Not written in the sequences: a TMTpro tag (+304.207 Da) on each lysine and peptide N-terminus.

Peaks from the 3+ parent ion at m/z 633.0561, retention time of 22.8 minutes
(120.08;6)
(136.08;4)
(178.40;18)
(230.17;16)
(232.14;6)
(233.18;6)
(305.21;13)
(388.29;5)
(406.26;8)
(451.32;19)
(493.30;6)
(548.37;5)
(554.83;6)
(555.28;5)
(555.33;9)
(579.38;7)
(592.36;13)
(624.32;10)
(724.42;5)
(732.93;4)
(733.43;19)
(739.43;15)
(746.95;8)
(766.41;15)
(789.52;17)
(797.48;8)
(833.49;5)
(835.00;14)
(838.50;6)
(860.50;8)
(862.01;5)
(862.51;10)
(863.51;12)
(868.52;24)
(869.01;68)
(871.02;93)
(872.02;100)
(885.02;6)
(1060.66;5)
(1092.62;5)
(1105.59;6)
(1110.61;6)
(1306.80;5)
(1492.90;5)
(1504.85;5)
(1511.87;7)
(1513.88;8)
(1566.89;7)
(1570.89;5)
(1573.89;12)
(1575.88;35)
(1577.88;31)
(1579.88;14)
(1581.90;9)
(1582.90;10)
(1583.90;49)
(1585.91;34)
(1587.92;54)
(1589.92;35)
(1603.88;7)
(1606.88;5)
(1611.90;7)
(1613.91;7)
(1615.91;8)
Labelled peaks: 451.32 is y1 | 579.38 is y2 | 789.52 is y4 | 406.26 is b1 | 493.30 is b2 | 592.36 is b3 | 739.43 is b4 | 838.50 is b5 | 554.83 is b7^2 | 120.08 is imm(F) | 305.21 is tag ion
Best hit: TSVFVNRPLQK (90%)
Chemical formula: C74[13C]14H147N19[15N]4O22 | Error: +1.2 ppm | Taxon: Saccharomyces cerevisiae | Order not fixed by the main ion series: N6-R7, P8-L9

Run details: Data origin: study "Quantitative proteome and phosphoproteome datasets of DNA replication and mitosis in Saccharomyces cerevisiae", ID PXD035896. Species sampled: Saccharomyces cerevisiae. Experimental condition: strain: W303; material: cells; genotype: wild type; medium: YEPD (yeast extract, peptone, glucose); method: TMT isobaric labelling. The proteins had been digested by trypsin. The peptide ions were fragmented by HCD.